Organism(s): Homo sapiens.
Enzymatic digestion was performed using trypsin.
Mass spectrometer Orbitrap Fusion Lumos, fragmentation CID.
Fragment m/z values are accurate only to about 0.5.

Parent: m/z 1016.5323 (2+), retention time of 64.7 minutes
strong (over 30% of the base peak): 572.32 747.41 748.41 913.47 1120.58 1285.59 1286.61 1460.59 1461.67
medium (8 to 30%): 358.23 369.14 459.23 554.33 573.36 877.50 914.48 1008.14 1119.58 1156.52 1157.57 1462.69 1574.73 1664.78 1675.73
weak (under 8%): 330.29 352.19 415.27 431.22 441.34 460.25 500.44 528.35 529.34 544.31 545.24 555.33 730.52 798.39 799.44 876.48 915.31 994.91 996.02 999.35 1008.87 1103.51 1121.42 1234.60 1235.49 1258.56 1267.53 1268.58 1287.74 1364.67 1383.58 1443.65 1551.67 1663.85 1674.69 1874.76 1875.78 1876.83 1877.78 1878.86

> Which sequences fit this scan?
{"[TMT6plex]-QTLPEDNEEPPALPPR": "confident, 99%"}

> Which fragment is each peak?
330.29 a1, 352.19 y3-NH3, 358.23 b1, 369.14 y3, 431.22 a2, 441.34 b2-H2O, 459.23 b2, 460.25 b2 iso1, 544.31 a3, 554.33 b3-H2O, 572.32 b3, 573.36 b3 iso1, 747.41 y7, 798.39 b5, 876.48 y8, 913.47 b6, 914.48 b6 iso1, 1119.58 y10, 1156.52 b8, 1157.57 b8 iso1, 1234.60 y11, 1267.53 b9-H2O, 1268.58 b9-NH3, 1285.59 b9, 1364.67 b10-H2O, 1443.65 y13-NH3, 1460.59 y13, 1461.67 b11-H2O, 1663.85 b13, 1674.69 y15

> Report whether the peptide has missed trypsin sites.
Zero.

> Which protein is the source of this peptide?
Hematopoietic lineage cell-specific protein (HCLS1, P14317), residues 332 to 347.

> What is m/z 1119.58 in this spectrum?
m/z 1119.58 represents y10, namely the last 10 residues (NEEPPALPPR), charge 1+.

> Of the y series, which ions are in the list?
y3, y7, y8, y10, y11, y13 and y15.